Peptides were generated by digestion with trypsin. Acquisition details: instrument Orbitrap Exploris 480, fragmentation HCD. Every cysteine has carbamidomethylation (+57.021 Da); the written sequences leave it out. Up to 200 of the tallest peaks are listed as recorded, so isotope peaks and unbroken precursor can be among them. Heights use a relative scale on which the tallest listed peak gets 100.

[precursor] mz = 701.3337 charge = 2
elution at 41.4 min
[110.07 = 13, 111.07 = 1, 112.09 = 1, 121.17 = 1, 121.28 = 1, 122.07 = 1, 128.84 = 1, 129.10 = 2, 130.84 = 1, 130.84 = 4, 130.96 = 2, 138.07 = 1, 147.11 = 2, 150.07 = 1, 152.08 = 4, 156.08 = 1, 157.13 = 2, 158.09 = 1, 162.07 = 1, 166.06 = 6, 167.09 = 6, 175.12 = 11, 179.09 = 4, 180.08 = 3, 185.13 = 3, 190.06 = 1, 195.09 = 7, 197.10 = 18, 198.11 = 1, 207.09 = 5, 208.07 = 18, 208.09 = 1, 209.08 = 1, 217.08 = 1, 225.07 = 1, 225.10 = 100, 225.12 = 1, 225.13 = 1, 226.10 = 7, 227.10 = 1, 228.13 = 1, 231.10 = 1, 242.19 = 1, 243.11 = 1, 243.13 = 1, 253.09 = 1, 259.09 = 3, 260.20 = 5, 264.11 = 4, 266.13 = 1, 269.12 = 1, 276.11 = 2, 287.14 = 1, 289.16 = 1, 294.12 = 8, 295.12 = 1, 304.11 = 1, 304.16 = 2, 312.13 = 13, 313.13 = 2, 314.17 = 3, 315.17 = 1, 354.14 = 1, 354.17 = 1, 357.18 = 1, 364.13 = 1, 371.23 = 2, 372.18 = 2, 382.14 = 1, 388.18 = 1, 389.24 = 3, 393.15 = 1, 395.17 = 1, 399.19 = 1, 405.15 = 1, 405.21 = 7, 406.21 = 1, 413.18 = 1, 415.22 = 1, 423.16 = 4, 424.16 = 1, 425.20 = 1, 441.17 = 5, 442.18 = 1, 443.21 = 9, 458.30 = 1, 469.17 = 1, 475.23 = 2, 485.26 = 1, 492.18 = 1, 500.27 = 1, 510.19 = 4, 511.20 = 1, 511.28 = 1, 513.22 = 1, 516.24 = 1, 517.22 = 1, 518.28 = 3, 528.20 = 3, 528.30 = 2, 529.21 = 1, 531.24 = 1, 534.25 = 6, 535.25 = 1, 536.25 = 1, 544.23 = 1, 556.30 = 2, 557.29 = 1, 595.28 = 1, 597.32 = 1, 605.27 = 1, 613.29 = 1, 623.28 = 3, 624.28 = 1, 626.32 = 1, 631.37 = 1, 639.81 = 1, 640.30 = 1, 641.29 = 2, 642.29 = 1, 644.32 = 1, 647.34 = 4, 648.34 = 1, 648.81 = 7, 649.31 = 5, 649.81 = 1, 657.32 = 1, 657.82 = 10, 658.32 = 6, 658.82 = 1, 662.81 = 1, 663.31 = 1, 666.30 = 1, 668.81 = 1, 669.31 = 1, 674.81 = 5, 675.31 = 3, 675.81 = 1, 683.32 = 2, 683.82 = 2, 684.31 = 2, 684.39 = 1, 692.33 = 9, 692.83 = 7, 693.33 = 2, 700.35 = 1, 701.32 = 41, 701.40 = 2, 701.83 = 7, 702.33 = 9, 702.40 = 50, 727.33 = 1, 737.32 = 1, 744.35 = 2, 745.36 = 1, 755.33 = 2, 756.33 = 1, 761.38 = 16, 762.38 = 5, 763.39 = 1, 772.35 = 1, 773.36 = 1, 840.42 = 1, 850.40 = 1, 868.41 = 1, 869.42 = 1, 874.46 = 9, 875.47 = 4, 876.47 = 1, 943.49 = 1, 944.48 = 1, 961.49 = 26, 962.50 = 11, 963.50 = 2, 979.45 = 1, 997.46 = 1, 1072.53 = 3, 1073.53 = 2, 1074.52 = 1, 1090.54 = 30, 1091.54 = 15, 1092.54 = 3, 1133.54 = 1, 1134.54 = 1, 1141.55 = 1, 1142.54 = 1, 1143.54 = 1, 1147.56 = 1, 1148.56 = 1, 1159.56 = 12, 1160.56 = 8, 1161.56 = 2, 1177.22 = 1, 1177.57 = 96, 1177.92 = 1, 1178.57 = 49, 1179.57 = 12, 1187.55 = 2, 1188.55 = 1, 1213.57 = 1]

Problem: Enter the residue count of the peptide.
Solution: 12 residues in total.

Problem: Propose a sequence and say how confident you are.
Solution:
1) SHSESINIETER (confidence 0.99)

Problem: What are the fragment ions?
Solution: 110.07 immonium H; 111.07 immonium H isotope; 112.09 immonium R-NH3; 158.09 y1-NH3; 175.12 y1; 197.10 a2; 198.11 a2 isotope; 207.09 b2-H2O; 208.09 b2-H2O isotope; 217.08 int(SE); 225.10 b2; 225.12 int(IE-H2O); 226.10 b2 isotope; 227.10 b2 2nd isotope; 228.13 int(IN); 231.10 int(ET); 243.13 int(IE); 287.14 y2-NH3; 294.12 b3-H2O; 295.12 b3-H2O isotope; 304.11 int(SES); 304.16 y2; 312.13 b3; 313.13 b3 isotope; 315.17 int(SIN); 354.14 int(HSE); 357.18 int(NIE); 388.18 y3-NH3; 405.21 y3; 406.21 y3 isotope; 413.18 a4; 423.16 b4-H2O; 424.16 b4-H2O isotope; 441.17 b4; 442.18 b4 isotope; 510.19 b5-H2O; 511.20 b5-H2O isotope; 516.24 y4-H2O; 517.22 y4-NH3; 528.20 b5; 529.21 b5 isotope; 534.25 y4; 535.25 y4 isotope; 605.27 b11-H2O 2+; 613.29 a6; 623.28 b6-H2O; 624.28 b6-H2O isotope; 641.29 b6; 642.29 b6 isotope; 647.34 y5; 648.34 y5 isotope; 648.81 y11-H2O 2+; 649.31 y11-H2O 2+ isotope; 649.81 y11-H2O 2+ 2nd isotope; 657.82 y11 2+; 658.32 y11 2+ isotope; 658.82 y11 2+ 2nd isotope; 692.33 precursor-H2O 2+; 692.83 precursor-H2O 2+ isotope; 693.33 precursor-H2O 2+ 2nd isotope; 737.32 b7-H2O; 744.35 y6-NH3; 745.36 y6-NH3 isotope; 755.33 b7; 756.33 b7 isotope; 761.38 y6; 762.38 y6 isotope; 763.39 y6 2nd isotope; 840.42 a8; 850.40 b8-H2O; 868.41 b8; 869.42 b8 isotope; 874.46 y7; 875.47 y7 isotope; 876.47 y7 2nd isotope; 943.49 y8-H2O; 961.49 y8; 962.50 y8 isotope; 963.50 y8 2nd isotope; 979.45 b9-H2O; 997.46 b9; 1072.53 y9-H2O; 1073.53 y9-H2O isotope; 1074.52 y9-H2O 2nd isotope; 1090.54 y9; 1091.54 y9 isotope; 1092.54 y9 2nd isotope; 1159.56 y10-H2O; 1160.56 y10-H2O isotope; 1161.56 y10-H2O 2nd isotope; 1177.57 y10; 1178.57 y10 isotope; 1179.57 y10 2nd isotope